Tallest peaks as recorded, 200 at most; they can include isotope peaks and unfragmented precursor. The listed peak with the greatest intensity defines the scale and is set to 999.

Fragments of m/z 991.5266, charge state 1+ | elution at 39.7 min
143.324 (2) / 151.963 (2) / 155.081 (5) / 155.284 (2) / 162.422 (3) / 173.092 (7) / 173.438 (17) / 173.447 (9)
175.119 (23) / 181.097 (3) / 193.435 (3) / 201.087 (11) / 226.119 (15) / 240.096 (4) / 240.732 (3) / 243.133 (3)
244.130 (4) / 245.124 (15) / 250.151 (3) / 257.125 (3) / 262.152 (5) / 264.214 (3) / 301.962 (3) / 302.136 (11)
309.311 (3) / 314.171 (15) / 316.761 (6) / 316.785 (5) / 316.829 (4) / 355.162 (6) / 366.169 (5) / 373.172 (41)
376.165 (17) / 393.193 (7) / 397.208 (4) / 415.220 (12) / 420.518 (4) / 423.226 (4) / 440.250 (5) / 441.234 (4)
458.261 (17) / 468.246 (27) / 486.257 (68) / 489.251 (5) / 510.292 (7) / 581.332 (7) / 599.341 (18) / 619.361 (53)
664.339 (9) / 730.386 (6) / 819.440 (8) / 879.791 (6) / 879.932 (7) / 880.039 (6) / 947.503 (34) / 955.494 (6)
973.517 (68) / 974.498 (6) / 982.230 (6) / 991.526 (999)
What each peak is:
173.09 → b2
175.12 → y1
201.09 → AE internal
243.13 → EL internal
244.13 → b3
262.15 → y2
302.14 → TAE internal
314.17 → AEL internal
355.16 → b4-H2O
373.17 → b4
393.19 → y3
415.22 → TAEL internal
458.26 → a5
468.25 → b5-H2O
486.26 → b5
489.25 → y4-NH3
581.33 → b6-H2O
599.34 → b6
619.36 → y5
730.39 → b7
819.44 → y7
973.52 → precursor-H2O
974.50 → precursor-NH3
991.53 → precursor
Call: ATAELIMSR, probability 0.99
Modified residues: none; Molecular formula: C41H74N12O14S; Calculated monoisotopic mass: 990.5168 Da; Matched intensity: 86%; Measured neutral mass: 990.519 Da

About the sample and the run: This sample is of Homo sapiens origin. The peptides went into the measurement without being digested by a protease. Analysis was carried out on Orbitrap Fusion.